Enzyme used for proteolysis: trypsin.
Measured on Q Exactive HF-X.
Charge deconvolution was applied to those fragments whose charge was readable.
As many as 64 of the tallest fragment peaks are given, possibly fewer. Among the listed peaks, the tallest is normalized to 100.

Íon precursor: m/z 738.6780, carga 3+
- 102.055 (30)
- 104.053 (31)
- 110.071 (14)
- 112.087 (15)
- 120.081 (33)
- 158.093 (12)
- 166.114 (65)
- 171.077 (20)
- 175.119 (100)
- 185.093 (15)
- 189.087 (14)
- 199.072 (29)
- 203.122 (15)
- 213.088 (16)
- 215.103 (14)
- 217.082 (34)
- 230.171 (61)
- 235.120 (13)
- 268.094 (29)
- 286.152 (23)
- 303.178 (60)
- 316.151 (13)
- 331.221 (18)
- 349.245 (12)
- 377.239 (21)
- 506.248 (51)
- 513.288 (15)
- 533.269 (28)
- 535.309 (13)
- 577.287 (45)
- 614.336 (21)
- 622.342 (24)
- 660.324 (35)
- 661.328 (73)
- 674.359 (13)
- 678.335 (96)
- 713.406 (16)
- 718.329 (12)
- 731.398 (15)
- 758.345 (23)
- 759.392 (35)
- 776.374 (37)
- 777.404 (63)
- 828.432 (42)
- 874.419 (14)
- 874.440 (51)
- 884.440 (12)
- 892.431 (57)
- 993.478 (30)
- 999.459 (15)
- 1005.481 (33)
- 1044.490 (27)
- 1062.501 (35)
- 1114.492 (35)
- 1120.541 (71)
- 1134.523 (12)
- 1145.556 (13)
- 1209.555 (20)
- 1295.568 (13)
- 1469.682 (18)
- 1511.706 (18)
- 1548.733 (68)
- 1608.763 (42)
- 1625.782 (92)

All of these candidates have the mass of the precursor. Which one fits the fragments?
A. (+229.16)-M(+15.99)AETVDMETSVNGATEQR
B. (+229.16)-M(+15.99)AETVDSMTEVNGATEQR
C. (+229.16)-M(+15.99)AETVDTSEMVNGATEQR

Candidate C. Matched b and y ions stand at 10 for A, 9 for B and 13 for C.

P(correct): 0.99
Ions assigned: [(102.055, "imm(E)"), (104.053, "imm(M)"), (112.087, "imm(R-NH3)"), (158.093, "y1-NH3"), (171.077, "int(TS-H2O)"), (175.119, "y1"), (189.087, "int(TS)"), (199.072, "int(DT-H2O)"), (215.103, "int(VD)"), (217.082, "int(DT)"), (230.171, "intact tag"), (286.152, "y2-NH3"), (303.178, "y2"), (316.151, "int(TVD)"), (513.288, "b3-CH4SO"), (533.269, "y4"), (577.287, "b3"), (614.336, "b4-CH4SO"), (660.324, "b4-H2O"), (661.328, "y6"), (678.335, "b4"), (713.406, "b5-CH4SO"), (758.345, "y7-NH3"), (759.392, "b5-H2O"), (777.404, "b5"), (828.432, "b6-CH4SO"), (874.419, "b6-H2O"), (874.440, "y8"), (892.431, "b6"), (993.478, "b7"), (1005.481, "y9"), (1062.501, "b8-H2O"), (1134.523, "y10"), (1145.556, "b9-CH4SO"), (1209.555, "b9")]